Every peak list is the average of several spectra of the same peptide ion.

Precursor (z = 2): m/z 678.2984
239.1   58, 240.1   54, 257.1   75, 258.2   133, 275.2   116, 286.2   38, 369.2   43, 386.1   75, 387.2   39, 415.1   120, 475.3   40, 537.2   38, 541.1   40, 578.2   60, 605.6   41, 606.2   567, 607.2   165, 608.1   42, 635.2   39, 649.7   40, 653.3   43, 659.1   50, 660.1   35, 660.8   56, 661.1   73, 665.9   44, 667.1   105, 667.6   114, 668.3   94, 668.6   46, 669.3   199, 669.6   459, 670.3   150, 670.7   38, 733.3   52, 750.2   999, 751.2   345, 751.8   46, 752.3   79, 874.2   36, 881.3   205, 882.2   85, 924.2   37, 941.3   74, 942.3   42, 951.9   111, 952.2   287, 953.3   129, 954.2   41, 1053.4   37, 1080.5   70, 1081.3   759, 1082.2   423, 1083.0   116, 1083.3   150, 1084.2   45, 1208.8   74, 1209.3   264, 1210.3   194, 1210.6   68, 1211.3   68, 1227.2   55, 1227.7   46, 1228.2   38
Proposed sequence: REEYGDMAEQK (99%)
Mods: none | Molecular formula: C55H86N16O22S | Backbone bonds with an ion: 9 of 10 | Order taken from the database: R1-E2
Assignments: y2 +QK = 275.2, y4 +AE = 475.3, y5 +M = 606.2, y8 +YGD = 941.3, b2 +RE = 286.2, b3 +E = 415.1, b4 +Y = 578.2, b5 +G = 635.2, b6 +D = 750.2, b7 +M = 881.3, b8 +A = 952.2, b9 +E = 1081.3, b10 +Q = 1209.3, y2-H2O = 257.1, y3-H2O = 386.1, b6-NH3 = 733.3, a2 or y2-NH3 = 258.2, prec-H2O++ = 669.6, y5 isotope = 607.2, b6 isotope = 751.2, b7 isotope = 882.2, y8 isotope = 942.3, b8 isotope = 953.3, b9 isotope = 1082.2, b10 isotope = 1210.3

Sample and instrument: The sample was obtained from Escherichia coli. Fragmentation = CID. Low-resolution MS/MS; allow 0.5 m/z on fragment masses.